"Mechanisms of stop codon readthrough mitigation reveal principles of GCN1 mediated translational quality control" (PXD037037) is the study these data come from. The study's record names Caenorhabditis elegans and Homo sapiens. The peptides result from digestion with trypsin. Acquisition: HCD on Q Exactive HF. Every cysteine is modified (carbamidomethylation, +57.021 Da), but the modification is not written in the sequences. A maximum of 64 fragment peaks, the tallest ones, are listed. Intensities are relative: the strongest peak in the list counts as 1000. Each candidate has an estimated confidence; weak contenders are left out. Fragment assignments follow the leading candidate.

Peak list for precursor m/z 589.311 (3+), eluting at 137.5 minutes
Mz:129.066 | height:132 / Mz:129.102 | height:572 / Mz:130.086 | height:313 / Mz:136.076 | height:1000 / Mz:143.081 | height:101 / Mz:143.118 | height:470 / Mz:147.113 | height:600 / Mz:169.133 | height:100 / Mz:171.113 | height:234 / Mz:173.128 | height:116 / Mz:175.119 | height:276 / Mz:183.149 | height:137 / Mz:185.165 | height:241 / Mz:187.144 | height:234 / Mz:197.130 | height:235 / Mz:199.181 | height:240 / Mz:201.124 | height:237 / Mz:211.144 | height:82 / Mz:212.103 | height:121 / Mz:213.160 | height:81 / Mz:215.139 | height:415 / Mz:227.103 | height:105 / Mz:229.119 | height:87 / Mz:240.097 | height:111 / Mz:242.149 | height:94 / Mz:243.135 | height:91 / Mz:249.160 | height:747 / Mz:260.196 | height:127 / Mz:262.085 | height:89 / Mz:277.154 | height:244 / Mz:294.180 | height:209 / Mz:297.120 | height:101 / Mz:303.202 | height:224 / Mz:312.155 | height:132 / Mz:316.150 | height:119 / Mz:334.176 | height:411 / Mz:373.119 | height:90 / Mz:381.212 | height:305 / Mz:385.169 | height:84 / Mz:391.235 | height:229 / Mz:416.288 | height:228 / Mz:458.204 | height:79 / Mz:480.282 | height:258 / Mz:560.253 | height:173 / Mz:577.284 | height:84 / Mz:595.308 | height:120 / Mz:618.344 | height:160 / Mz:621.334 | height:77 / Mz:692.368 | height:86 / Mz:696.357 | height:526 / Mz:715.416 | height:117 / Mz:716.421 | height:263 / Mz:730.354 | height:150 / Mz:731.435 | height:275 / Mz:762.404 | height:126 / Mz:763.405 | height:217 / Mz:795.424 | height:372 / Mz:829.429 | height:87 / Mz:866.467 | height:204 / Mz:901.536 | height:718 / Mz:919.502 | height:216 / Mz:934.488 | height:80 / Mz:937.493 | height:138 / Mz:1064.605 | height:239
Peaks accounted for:
y1-H2O 129.10
y1-NH3 130.09
a2 143.12
y1 147.11
b2 171.11
int. VAA 242.15
y2-NH3 277.15
y2 294.18
int. VTD 316.15
int. VSF 334.18
y3 381.21
y4 480.28
b5 560.25
y5 595.31
y6 696.36
b7 730.35
y7 795.42
b8 829.43
y8 866.47
y9-H2O 919.50
y9 937.49
Candidate sequences: {"GLQNM(ox)LGVAAVTDVSFK": "near certain, 99%"}
PTMs: oxidation on M5; Formula: C77H128N20O25S; Calculated monoisotopic mass: 1764.9080 Da; Explained intensity: 40%; Source protein: Large ribosomal subunit protein uL10 (rplp-0, Q93572); Location: 244-260; Cleavage: one end was not made by the enzyme